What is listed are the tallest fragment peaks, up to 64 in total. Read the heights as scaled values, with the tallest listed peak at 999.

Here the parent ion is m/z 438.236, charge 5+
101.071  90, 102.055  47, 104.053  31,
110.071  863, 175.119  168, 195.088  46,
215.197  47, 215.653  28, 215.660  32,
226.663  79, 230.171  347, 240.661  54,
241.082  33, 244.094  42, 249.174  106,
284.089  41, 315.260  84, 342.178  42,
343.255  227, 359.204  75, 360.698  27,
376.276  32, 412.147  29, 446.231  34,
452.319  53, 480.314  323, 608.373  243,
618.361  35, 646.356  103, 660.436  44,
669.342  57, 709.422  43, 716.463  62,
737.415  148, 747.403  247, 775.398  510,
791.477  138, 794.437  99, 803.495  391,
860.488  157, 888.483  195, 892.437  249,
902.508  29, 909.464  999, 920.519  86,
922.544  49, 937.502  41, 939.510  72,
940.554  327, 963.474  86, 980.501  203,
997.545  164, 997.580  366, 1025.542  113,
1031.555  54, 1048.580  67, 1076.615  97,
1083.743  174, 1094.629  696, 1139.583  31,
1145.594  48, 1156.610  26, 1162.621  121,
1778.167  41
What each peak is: immonium Q = 101.071, immonium E = 102.055, immonium M = 104.053, immonium H = 110.071, y1 = 175.119, cleaved tag = 230.171, a3 = 618.361, b3 = 646.356, y3 = 660.436, a4 = 747.403, b4 = 775.398, y4 = 791.477, a5 = 860.488, b5 = 888.483, y12-H2O++ = 892.437, y5-H2O = 902.508, y5 = 920.519, a6 = 997.545, b6 = 1025.542, y6-NH3 = 1031.555, y6 = 1048.580, b7 = 1139.583, y7-NH3 = 1145.594, y7 = 1162.621
Plausible peptides:
#1 [TMT6plex]-RMEELHNQEMQK[TMT6plex]R	very strong, 99%
Modified residues: a TMT 6/10/11-plex tag on the N-terminus and a TMT 6/10/11-plex tag on K12 | Formula: C85[13C]8H157N27[15N]2O27S2 | Cleavages seen: 9 of 12 | Taxon: Homo sapiens

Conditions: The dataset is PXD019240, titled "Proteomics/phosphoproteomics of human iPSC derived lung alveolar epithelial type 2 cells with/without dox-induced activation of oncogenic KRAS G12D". The biological source of the sample is Homo sapiens. Experimental condition: strain: iPSC line with NKX2-1 GFP and SFTPC tdTomato reporters; material: iPSC-derived alveolar epithelial type 2 cells; genotype: doxycycline-inducible KRAS G12D in AAVS1; extract: whole proteome; tmt mix: doxycycline vs vehicle. The proteins had been digested by trypsin. Instrument | Q Exactive HF-X. Multiply charged fragments may be listed at their singly charged m/z, since the data were charge-deconvoluted.